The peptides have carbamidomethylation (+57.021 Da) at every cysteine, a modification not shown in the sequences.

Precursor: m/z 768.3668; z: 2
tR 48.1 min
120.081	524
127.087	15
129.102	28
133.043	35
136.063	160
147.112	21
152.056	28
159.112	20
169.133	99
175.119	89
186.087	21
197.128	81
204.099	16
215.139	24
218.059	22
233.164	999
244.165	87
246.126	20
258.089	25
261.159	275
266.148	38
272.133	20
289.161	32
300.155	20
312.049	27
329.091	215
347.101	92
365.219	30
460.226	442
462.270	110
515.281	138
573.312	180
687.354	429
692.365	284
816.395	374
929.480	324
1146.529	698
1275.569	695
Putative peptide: FIEGCLENLGNNR
Match probability: 99%
PTMs: only the fixed ones; Chemical formula: C64H102N20O22S; Precursor mass error: -0.5 ppm; Source protein: Ubiquitin carboxyl-terminal hydrolase 34 (USP34, Q70CQ2); Protein positions: 903-915; Precursor neutral mass: 1534.719 Da
Peak identities: 175.119 y1, 289.161 y2, 460.226 y4, 573.312 y5, 687.354 y6, 816.395 y7, 929.480 y8, 1146.529 y10, 1275.569 y11, 261.159 b2, 272.133 y2-NH3, 233.164 a2, 218.059 internal GC, 300.155 internal IEG, 329.091 internal EGC-H2O, 347.101 internal EGC, 120.081 imm. F, 133.043 imm. C(cam)

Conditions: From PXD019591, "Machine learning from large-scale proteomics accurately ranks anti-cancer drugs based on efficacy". This one is from Homo sapiens. The sample: material: cancer cell line. Digested with trypsin. Spectrometer: Q Exactive Plus.